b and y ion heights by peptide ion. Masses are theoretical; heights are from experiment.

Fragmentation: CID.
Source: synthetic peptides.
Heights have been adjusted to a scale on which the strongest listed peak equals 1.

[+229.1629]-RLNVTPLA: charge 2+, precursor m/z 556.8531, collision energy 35
Masse 203.139, Int. 0.05 = y2
Masse 300.192, Int. 0.42 = y3
Masse 356.737, Int. 0.05 = b4^2+
Masse 386.271, Int. 0.05 = b1
Masse 401.239, Int. 0.09 = y4
Masse 407.261, Int. 0.31 = b5^2+
Masse 455.787, Int. 0.21 = b6^2+
Masse 499.355, Int. 0.41 = b2
Masse 500.308, Int. 0.06 = y5
Masse 512.329, Int. 1.00 = b7^2+
Masse 613.398, Int. 0.06 = b3
Masse 614.351, Int. 0.03 = y6
Masse 712.467, Int. 0.14 = b4
Masse 727.435, Int. 0.01 = y7
Masse 813.514, Int. 0.62 = b5

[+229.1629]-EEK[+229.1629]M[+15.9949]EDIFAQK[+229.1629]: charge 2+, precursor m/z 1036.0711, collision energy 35
Masse 359.213, Int. 0.03 = b1
Masse 376.276, Int. 0.18 = y1
Masse 488.255, Int. 0.06 = b2
Masse 504.334, Int. 0.15 = y2
Masse 575.371, Int. 0.19 = y3
Masse 618.813, Int. 0.03 = b6^2+
Masse 675.355, Int. 0.01 = b7^2+
Masse 722.440, Int. 0.17 = y4
Masse 748.889, Int. 0.03 = b8^2+
Masse 784.408, Int. 0.03 = b9^2+
Masse 792.447, Int. 0.11 = y9^2+
Masse 835.524, Int. 1.00 = y5
Masse 845.513, Int. 0.14 = b3
Masse 848.437, Int. 0.04 = b10^2+
Masse 856.968, Int. 0.17 = y10^2+
Masse 950.551, Int. 0.18 = y6
Masse 992.549, Int. 0.09 = b4
Masse 1079.593, Int. 0.05 = y7
Masse 1121.591, Int. 0.07 = b5
Masse 1226.629, Int. 0.04 = y8
Masse 1236.618, Int. 0.41 = b6
Masse 1349.702, Int. 0.06 = b7
Masse 1496.771, Int. 0.07 = b8
Masse 1567.808, Int. 0.07 = b9
Masse 1583.887, Int. 0.02 = y9
Masse 1695.866, Int. 0.09 = b10
Masse 1712.929, Int. 0.03 = y10

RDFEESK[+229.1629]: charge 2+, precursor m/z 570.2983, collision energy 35
Masse 272.135, Int. 0.39 = b2
Masse 361.200, Int. 0.02 = y4^2+
Masse 376.276, Int. 0.36 = y1
Masse 419.204, Int. 0.09 = b3
Masse 434.734, Int. 0.02 = y5^2+
Masse 463.308, Int. 1.00 = y2
Masse 492.248, Int. 0.07 = y6^2+
Masse 548.246, Int. 0.85 = b4
Masse 592.350, Int. 0.78 = y3
Masse 677.289, Int. 0.52 = b5
Masse 721.393, Int. 0.20 = y4
Masse 764.321, Int. 0.09 = b6
Masse 868.461, Int. 0.73 = y5
Masse 983.488, Int. 0.97 = y6

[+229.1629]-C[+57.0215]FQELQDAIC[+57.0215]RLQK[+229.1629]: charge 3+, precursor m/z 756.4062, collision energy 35
Masse 376.276, Int. 0.22 = y1
Masse 387.263, Int. 0.03 = y4^2+
Masse 390.201, Int. 0.09 = b1
Masse 467.279, Int. 0.03 = y5^2+
Masse 504.334, Int. 0.12 = y2
Masse 523.821, Int. 0.03 = y6^2+
Masse 537.269, Int. 0.09 = b2
Masse 559.339, Int. 1.00 = y7^2+
Masse 616.853, Int. 0.06 = y8^2+
Masse 617.418, Int. 0.20 = y3
Masse 665.328, Int. 0.12 = b3
Masse 680.882, Int. 0.09 = y9^2+
Masse 737.424, Int. 0.58 = y10^2+
Masse 773.519, Int. 0.06 = y4
Masse 794.370, Int. 0.29 = b4
Masse 801.945, Int. 0.06 = y11^2+
Masse 825.900, Int. 0.08 = b11^2+
Masse 865.975, Int. 0.06 = y12^2+
Masse 882.442, Int. 0.03 = b12^2+
Masse 907.455, Int. 0.14 = b5
Masse 933.550, Int. 0.05 = y5
Masse 939.509, Int. 0.31 = y13^2+
Masse 946.471, Int. 0.17 = b13^2+
Masse 1035.513, Int. 0.08 = b6
Masse 1046.634, Int. 0.21 = y6
Masse 1117.671, Int. 0.07 = y7
Masse 1150.540, Int. 0.49 = b7
Masse 1221.577, Int. 0.07 = b8
Masse 1334.661, Int. 0.06 = b9

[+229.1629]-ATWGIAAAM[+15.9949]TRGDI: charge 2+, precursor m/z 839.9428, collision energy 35
Masse 301.207, Int. 0.08 = b1
Masse 402.255, Int. 0.08 = b2
Masse 588.334, Int. 0.25 = b3
Masse 645.356, Int. 0.17 = b4
Masse 688.371, Int. 0.17 = b11^2+
Masse 758.440, Int. 0.25 = b5
Masse 774.396, Int. 1.00 = b13^2+
Masse 779.372, Int. 0.08 = y7
Masse 900.514, Int. 0.08 = b7
Masse 921.446, Int. 0.08 = y9
Masse 971.551, Int. 0.08 = b8
Masse 1091.551, Int. 0.08 = y11